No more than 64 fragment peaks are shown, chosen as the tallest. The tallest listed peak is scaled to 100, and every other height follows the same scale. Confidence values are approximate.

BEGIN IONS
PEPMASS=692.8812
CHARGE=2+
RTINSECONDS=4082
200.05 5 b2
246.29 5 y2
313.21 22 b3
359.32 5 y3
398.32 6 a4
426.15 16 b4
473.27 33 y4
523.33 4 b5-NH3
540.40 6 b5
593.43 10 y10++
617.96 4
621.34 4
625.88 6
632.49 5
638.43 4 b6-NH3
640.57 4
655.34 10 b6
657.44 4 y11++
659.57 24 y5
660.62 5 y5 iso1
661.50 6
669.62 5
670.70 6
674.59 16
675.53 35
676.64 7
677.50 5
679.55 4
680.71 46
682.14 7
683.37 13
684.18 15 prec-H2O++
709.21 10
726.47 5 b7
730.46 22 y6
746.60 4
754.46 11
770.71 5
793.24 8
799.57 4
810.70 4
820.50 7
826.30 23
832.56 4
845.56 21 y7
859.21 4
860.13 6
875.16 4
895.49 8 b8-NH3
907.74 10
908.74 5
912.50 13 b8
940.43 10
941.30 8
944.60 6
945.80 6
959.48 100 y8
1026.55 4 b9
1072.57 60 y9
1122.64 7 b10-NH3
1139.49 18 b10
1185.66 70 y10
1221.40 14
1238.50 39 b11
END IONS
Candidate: AQLINDAWNLVK, 0.99
Modifications: none
Formula: C63H101N17O18
Theoretical neutral mass: 1383.7510 Da
Matched intensity: 63%
From protein: Aminopeptidase N (A0A8W8MFB7)
Residues: 704-715
Neutral mass: 1383.748 Da
Order taken from the database: none

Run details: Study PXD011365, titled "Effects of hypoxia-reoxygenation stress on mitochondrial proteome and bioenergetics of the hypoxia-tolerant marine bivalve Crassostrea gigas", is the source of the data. The specimen is from Magallana gigas. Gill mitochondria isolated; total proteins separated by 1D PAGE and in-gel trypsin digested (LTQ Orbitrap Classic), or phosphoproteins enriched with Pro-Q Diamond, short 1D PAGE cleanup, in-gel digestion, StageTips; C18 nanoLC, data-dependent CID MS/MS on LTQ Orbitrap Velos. Experimental condition: material: gill mitochondria. Proteolytic enzyme: trypsin. The experiment used CID for fragmentation. Expect fragment mass errors of up to 0.5 m/z.